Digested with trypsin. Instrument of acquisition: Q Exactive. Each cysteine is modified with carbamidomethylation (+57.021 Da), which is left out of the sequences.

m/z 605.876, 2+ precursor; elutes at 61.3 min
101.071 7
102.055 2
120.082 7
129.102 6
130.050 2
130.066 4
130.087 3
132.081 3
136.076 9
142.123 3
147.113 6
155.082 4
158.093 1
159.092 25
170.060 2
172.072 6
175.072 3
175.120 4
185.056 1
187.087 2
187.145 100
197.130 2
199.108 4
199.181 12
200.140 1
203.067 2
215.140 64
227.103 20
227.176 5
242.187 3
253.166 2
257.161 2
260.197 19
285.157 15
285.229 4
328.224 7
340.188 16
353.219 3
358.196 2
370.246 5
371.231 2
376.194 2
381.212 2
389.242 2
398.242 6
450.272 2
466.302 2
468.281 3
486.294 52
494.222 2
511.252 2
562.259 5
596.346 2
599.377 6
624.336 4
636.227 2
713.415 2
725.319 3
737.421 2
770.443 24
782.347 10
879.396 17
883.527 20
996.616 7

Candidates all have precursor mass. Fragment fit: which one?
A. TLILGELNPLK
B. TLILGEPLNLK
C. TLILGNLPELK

TLILGNLPELK, choice C. Matched b and y ions: 8 for A, 8 for B and 11 for C.

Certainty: almost certain, 99%
Ion assignments: 147.113 = y1, 260.197 = y2, 389.242 = y3, 486.294 = y4, 599.377 = y5, 713.415 = y6, 770.443 = y7, 883.527 = y8, 996.616 = y9, 215.140 = b2, 328.224 = b3, 129.102 = y1-H2O, 130.087 = y1-NH3, 242.187 = y2-H2O, 371.231 = y3-H2O, 468.281 = y4-H2O, 197.130 = b2-H2O, 187.145 = a2, 172.072 = internal GN, 199.108 = internal PE-CO, 199.181 = internal LI-CO, 227.103 = internal PE, 227.176 = internal LI, 285.157 = internal LGN, 340.188 = internal LPE, 398.242 = internal ILGN, 102.055 = imm E
Probably co-isolated: DSDGNFIWPGYGENSR [z=3] - 175.120 = y1, 203.067 = b2, 376.194 = y3, 562.259 = y5, 636.227 = b6, 725.319 = y6, 782.347 = y7, 879.396 = y8